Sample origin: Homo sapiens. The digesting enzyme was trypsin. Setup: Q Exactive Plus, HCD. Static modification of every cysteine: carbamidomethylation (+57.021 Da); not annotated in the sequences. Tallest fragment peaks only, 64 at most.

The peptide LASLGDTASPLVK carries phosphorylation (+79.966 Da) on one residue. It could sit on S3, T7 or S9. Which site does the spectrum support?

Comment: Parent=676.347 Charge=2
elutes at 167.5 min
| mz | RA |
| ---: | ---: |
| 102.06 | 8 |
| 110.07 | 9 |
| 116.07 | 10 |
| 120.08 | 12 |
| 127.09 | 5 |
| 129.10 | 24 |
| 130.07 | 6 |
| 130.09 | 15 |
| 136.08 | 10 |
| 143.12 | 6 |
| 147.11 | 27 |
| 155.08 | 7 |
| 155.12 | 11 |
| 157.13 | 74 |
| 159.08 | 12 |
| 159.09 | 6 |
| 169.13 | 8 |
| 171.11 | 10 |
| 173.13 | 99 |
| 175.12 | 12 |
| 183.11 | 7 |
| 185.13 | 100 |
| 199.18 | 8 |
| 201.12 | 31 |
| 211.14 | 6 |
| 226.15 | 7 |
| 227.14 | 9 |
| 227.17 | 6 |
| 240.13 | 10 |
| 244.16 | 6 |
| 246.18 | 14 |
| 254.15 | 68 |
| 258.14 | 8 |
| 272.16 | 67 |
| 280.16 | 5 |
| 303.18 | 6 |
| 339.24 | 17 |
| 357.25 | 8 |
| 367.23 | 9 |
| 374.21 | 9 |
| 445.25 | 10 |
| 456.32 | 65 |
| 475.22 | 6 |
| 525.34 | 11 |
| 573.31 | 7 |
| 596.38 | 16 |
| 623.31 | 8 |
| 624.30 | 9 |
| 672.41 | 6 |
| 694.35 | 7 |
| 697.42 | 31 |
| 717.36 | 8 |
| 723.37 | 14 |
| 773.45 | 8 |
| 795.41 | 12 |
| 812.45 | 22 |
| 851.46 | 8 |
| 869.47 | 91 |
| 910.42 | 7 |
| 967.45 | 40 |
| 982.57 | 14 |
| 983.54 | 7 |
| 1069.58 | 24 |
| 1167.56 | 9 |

Localized to S9: LASLGDTAS(+79.97)PLVK. y5 at 623.31 and y6 at 694.35: consistent with S9, not with T7. S9 fits b3 at 272.16, y7 at 795.41 and y9 at 967.45; the alternative, S3, fails to.

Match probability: 0.99
Ion assignments: 129.10 -> y1-H2O; 130.09 -> y1-NH3; 143.12 -> internal LG-CO; 147.11 -> y1; 157.13 -> a2; 159.08 -> internal AS; 171.11 -> internal LG; 173.13 -> internal SL-CO; 183.11 -> internal SL-H2O; 185.13 -> b2; 201.12 -> internal SL; 211.14 -> internal PL; 240.13 -> internal SLG-H2O; 244.16 -> a3; 246.18 -> y2; 254.15 -> b3-H2O; 258.14 -> internal SLG; 272.16 -> b3; 367.23 -> b4-H2O; 456.32 -> y4; 475.22 -> y9-H2O++; 525.34 -> y5-H3PO4; 596.38 -> y6-H3PO4; 623.31 -> y5; 694.35 -> y6; 697.42 -> y7-H3PO4; 795.41 -> y7; 812.45 -> y8-H3PO4; 869.47 -> y9-H3PO4; 910.42 -> y8; 967.45 -> y9; 1069.58 -> y11-H3PO4; 1167.56 -> y11